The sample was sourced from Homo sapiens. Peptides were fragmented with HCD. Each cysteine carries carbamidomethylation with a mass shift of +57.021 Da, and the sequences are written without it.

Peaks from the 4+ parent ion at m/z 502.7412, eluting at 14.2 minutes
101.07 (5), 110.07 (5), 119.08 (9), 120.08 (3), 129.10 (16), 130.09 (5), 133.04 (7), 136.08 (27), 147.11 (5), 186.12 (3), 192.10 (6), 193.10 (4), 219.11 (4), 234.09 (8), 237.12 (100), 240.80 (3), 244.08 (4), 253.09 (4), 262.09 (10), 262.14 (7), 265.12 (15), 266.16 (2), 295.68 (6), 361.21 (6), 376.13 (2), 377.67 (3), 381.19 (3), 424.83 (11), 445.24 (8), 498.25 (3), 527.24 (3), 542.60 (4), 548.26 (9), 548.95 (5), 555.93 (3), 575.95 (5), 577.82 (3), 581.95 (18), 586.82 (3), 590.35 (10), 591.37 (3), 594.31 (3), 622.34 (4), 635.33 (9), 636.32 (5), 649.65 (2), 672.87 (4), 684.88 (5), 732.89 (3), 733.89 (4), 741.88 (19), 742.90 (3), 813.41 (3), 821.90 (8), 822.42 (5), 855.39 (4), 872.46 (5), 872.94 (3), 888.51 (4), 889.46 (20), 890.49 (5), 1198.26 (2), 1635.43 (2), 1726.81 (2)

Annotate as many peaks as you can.
237.12 (a2); 136.08 (imm. Y); 889.46 (y8); 741.88 (y13^2); 581.95 (y15^3); 129.10 (y1-18); 265.12 (b2); 262.09 (int(TC)); 590.35 (y5); 635.33 (y11^2); 548.26 (y14^3); 821.90 (y14^2); 234.09 (int(TC-28)); 445.24 (y8^2); 133.04 (imm. C(cam)); 262.14 (y2); 361.21 (y3); 295.68 (y5^2); 147.11 (y1); 110.07 (imm. H); 130.09 (y1-17); 253.09 (int(DH)); 244.08 (int(TC-18)); 498.25 (p-18^4); 266.16 (int(HK)); 1726.81 (y15-17)

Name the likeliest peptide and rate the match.
TYTCNVDHKPSN[+0.9840]TKVDK 99%

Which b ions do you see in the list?
b2.

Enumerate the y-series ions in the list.
y1, y2, y3, y5, y8, y11, y13, y14 and y15.